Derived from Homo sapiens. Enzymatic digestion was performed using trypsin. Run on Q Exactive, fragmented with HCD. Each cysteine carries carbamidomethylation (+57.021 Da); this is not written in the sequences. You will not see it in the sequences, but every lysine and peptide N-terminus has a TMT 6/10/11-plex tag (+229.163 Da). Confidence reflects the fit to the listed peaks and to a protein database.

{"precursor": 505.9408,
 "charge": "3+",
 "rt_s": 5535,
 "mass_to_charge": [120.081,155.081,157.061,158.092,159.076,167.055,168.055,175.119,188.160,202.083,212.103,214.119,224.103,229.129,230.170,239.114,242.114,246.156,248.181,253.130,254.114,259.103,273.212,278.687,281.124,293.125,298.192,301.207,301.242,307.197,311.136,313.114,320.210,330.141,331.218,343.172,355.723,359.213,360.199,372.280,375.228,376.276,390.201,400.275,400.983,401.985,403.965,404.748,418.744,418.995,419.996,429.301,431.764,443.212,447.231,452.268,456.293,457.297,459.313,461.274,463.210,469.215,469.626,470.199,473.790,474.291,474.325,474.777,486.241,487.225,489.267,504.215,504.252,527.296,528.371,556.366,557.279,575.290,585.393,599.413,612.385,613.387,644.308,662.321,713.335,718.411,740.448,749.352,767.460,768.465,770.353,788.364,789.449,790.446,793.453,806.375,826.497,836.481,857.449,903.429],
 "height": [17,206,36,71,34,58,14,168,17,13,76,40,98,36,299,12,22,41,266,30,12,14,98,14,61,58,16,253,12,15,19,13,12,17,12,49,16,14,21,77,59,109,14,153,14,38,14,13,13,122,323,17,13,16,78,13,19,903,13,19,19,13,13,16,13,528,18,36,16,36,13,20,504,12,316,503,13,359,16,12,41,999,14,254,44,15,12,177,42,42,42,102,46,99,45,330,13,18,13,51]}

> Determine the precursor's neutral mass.
Neutral mass: 1514.801 Da; formula: (m/z − 1.00728) × 3.

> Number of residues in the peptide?
Residues: 15.

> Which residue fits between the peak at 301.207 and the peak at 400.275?
gap=99.068; residue=valine (V); residue mass=99.068

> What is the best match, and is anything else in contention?
1) AVGVGPGSSAGSNAR (near certain)

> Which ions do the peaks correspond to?
155.081 (int. GP); 158.092 (y1-NH3+); 159.076 (int. SA); 175.119 (y1+); 202.083 (int. SN); 212.103 (int. GPG); 214.119 (int. GVG); 224.103 (int. PGS-H2O); 229.129 (y2-NH3+); 230.170 (tag ion); 242.114 (int. PGS); 246.156 (y2+); 259.103 (int. GSN); 273.212 (a1+); 301.207 (b1+); 330.141 (int. AGSN); 343.172 (y3-NH3+); 360.199 (y3+); 372.280 (a2+); 400.275 (b2+); 429.301 (a3+); 443.212 (y10-H2O++); 447.231 (y4+); 457.297 (b3+); 486.241 (y5-H2O+); 487.225 (y5-NH3+); 504.252 (y5+); 528.371 (a4+); 556.366 (b4+); 557.279 (y6-H2O+); 575.290 (y6+); 585.393 (a5+); 613.387 (b5+); 644.308 (y7-H2O+); 662.321 (y7+); 749.352 (y8+); 767.460 (b7+); 768.465 (b7+ isotope); 788.364 (y9-H2O+); 806.375 (y9+); 836.481 (b8-H2O+); 903.429 (y10+)

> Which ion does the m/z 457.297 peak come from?
m/z 457.297: b3+, the first 3 residues (AVG), charge 1+.

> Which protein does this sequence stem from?
Tight junction protein ZO-3 (TJP3, O95049), residues 557 to 571.

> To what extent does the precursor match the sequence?
The calculated m/z is 505.9407, so the error is +0.1 ppm.